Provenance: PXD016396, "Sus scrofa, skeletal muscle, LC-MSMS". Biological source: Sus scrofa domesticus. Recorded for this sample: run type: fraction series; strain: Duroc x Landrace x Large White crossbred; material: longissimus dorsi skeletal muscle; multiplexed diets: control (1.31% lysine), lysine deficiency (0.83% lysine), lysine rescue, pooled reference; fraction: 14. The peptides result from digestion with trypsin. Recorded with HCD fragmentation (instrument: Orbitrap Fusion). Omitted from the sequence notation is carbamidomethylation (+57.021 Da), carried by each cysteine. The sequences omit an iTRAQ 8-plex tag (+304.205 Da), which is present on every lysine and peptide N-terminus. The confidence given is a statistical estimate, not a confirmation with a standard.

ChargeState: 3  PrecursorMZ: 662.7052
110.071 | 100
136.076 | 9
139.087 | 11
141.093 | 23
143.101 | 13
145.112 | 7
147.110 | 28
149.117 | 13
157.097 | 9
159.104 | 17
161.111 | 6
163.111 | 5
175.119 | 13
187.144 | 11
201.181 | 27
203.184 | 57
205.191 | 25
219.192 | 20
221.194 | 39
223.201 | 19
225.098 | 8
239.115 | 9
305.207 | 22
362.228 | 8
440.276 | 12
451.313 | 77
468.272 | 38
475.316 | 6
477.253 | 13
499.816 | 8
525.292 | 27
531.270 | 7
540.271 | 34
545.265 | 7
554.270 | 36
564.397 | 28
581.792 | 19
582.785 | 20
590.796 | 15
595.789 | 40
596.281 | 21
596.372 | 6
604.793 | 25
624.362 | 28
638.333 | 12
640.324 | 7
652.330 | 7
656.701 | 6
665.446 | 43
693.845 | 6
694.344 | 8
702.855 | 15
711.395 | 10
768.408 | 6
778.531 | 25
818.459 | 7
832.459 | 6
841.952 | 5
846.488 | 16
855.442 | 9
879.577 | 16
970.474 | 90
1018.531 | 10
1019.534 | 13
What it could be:
- YGVSGSDHTLTIK: secure
Formula: C74[13C]14H144N22[15N]2O27; Calculated mass: 1985.1043 Da; Backbone bonds with an ion: 12 of 12; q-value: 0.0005; Order not fixed by the main ion series: none
Interpreted peaks: 110.071 [H immonium], 970.474 [b7], 451.313 [y1], 665.446 [y3], 595.789 [b9-H2O^2+], 468.272 [b1], 554.270 [b8^2+], 624.362 [b3], 564.397 [y2], 525.292 [b2], 778.531 [y4], 604.793 [b9^2+], 879.577 [y5], 702.855 [b11-H2O^2+], 440.276 [a1], 711.395 [b4], 239.115 [internal HT], 157.097 [internal GV], 136.076 [Y immonium], 855.442 [b6], 499.816 [y6-H2O^2+], 652.330 [b10-H2O^2+], 545.265 [b8-H2O^2+], 596.372 [a3], 768.408 [b5], 656.701 [prec-H2O^3+]